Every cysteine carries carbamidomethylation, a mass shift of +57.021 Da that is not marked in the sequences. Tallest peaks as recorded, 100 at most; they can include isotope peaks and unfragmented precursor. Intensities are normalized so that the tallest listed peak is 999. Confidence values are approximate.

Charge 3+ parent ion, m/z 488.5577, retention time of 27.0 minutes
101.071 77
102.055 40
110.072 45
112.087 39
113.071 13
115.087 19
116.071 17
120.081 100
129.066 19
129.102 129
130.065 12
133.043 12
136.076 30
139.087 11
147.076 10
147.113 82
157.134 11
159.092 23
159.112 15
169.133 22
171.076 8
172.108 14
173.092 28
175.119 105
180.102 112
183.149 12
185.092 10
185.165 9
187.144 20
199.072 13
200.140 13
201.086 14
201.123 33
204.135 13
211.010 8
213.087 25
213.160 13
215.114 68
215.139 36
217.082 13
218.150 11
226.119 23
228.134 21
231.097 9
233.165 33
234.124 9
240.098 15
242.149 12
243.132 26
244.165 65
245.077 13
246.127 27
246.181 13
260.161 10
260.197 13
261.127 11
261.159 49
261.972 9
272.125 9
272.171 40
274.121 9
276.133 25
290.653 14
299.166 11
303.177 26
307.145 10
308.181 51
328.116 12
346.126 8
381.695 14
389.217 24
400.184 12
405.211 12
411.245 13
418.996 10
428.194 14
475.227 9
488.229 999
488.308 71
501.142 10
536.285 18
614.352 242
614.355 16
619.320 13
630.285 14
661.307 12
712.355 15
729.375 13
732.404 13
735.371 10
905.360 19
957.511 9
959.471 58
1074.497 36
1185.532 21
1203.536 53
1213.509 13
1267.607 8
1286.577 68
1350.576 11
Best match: LM(+15.99)EDTEDWRPR
Probability: 0.99
Calculated monoisotopic mass: 1462.6511 Da
Precursor mass error: +0.1 ppm
Explained intensity: 22%
Bonds covered: 8 of 10
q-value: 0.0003
Residues the ladder does not order: T5-E6, W8-R9
What each peak is: imm(E) = 102.055, imm(R-NH3) = 112.087, imm(W) = 159.092, y1 = 175.119, b2 = 261.127, y2 = 272.171, y4-NH3²⁺ = 299.166, int(EDT-H2O) = 328.116, int(EDT) = 346.126, y3-NH3 = 411.245, y4 = 614.352, y5-NH3 = 712.355, y5 = 729.375, y7 = 959.471, y8 = 1074.497, y9-H2O = 1185.532, y9 = 1203.536, y10-CH4SO = 1286.577, y10 = 1350.576

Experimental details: Species of origin: Canis lupus familiaris. Recorded for this sample: strain: adipose-derived mesenchymal stem cells; material: secretome (conditioned culture medium); health: healthy donor; medium: serum-free DMEM low glucose, 48 h; extract: TCA/deoxycholate protein precipitation, trypsin digest. The proteins were cleaved with trypsin. Acquisition was done on Q Exactive Plus.